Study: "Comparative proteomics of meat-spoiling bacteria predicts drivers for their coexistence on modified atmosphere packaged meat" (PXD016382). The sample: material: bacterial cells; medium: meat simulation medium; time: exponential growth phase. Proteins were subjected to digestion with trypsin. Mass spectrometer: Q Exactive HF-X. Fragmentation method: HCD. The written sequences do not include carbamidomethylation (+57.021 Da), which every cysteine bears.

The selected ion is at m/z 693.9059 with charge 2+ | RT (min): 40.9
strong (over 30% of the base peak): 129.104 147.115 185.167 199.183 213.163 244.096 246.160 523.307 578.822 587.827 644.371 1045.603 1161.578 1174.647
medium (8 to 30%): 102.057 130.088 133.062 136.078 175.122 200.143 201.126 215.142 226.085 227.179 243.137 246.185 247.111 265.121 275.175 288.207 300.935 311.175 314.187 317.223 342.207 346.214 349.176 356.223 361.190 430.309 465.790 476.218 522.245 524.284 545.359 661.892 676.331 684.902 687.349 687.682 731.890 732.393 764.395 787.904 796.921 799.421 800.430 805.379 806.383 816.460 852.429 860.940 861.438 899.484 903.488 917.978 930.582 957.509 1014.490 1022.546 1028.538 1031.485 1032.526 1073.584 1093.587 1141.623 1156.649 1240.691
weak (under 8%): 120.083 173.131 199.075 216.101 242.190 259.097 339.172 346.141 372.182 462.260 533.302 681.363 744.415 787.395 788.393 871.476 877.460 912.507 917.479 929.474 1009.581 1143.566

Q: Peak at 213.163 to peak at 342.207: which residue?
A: The gap comes to 129.044. The residue that fits is glutamate (E), residue mass 129.043.

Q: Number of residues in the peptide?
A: A total of 13 residues.

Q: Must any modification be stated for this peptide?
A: Yes (deamidation on N4).

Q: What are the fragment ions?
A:
147.115: y1
246.185: y2
317.223: y3
430.309: y4
930.582: y9
465.790: y9++
1045.603: y10
523.307: y10++
1174.647: y11
587.827: y11++
644.371: y12++
213.163: b2
342.207: b3
957.509: b9
1141.623: b11
1240.691: b12
129.104: y1-H2O
130.088: y1-NH3
578.822: y11-H2O++
185.167: a2
684.902: prec-H2O++
102.057: immonium E

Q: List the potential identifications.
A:
#1 VLEN(+0.98)GTKVDIAVK: confident, 99%

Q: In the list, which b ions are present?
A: b2, b3, b9, b11 and b12.